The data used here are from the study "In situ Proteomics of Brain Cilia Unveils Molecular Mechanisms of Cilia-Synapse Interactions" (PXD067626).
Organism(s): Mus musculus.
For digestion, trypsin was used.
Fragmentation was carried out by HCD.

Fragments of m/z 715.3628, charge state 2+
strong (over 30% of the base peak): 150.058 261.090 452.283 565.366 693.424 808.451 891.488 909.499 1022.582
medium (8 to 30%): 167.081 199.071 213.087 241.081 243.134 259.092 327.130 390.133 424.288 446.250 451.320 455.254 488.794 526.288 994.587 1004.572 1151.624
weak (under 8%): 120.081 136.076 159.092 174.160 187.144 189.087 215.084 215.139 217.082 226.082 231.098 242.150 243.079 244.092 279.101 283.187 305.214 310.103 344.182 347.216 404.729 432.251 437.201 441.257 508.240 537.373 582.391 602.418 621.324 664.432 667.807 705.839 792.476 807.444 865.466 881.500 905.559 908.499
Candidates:
1. (tmtpro)-FLQDTIEEM [0.99]
Modifications: a TMTpro tag on the N-terminus | Formula: C57[13C]7H101N11[15N]2O21S | Calculated mass: 1428.7131 Da | Mass error: -1.5 ppm | Intensity explained: 75% | Cleavages seen: 8 of 8 | Precursor neutral mass: 1428.711 Da | Cleavage: one end was not made by the enzyme
Interpreted peaks:
ion	m/z
b_5	909.499
b_5-H2O	891.488
b_4	808.451
y_2-H2O	261.090
b_2	565.366
y_1	150.058
b_3	693.424
b_1	452.283
b_6	1022.582
b_7	1151.624
int. EE	259.092
int. EE-H2O	241.081
a_6	994.587
b_6-H2O	1004.572
int. IE	243.134
int. DT-H2O	199.071
a_1	424.288
y_3-H2O	390.133
immonium F	120.081
int. EE-CO	231.098
int. TI-CO	187.144
int. DT	217.082
a_5	881.500
y_2	279.101
int. DT-CO	189.087
int. TI	215.139
int. QD	244.092
whole tag	305.214
int. TIE	344.182
int. LQ	242.150
a_2	537.373